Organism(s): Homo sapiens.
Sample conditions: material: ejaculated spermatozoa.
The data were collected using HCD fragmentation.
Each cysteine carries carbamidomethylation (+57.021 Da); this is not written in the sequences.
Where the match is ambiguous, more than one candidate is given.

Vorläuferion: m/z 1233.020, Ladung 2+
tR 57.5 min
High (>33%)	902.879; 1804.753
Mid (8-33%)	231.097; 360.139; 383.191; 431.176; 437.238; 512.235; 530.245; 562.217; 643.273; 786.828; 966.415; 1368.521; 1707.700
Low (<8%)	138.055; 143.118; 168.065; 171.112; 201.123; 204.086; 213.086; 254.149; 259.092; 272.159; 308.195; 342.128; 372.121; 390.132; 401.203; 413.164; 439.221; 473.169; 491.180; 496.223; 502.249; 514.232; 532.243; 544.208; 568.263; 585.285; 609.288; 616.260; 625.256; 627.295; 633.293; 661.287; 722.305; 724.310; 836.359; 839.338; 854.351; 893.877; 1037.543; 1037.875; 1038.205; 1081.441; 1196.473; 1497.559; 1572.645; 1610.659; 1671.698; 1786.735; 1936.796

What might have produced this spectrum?
AVTEEMPPLEGDDDTSRMEEVD (99%)

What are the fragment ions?
143.118 a2+, 171.112 b2+, 201.123 internal VT, 213.086 internal TE-H2O, 231.097 internal TE, 254.149 b3-H2O+, 259.092 internal EE, 272.159 b3+, 308.195 internal PPL, 342.128 internal TEE-H2O, 360.139 internal TEE, 372.121 internal EEM-H2O, 383.191 b4-H2O+, 390.132 internal EEM, 401.203 b4+, 437.238 internal PPLE, 491.180 internal TEEM, 502.249 a5+, 512.235 b5-H2O+, 530.245 b5+, 609.288 internal PPLEGD, 633.293 a6+, 643.273 b6-H2O+, 661.287 b6+, 854.351 y15++, 893.877 y16-H2O++, 902.879 y16++, 966.415 y8+, 1081.441 y9+, 1196.473 y10+, 1368.521 y12+, 1497.559 y13+, 1610.659 y14+, 1707.700 y15+, 1786.735 y16-H2O+, 1804.753 y16+

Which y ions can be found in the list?
y8, y9, y10, y12, y13, y14, y15 and y16.

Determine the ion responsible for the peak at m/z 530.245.
m/z 530.245 is b5+: the first 5 residues (AVTEE), charge 1+.

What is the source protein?
Heat shock protein HSP 90-alpha (HSP90AA1, P07900), residues 711 to 732.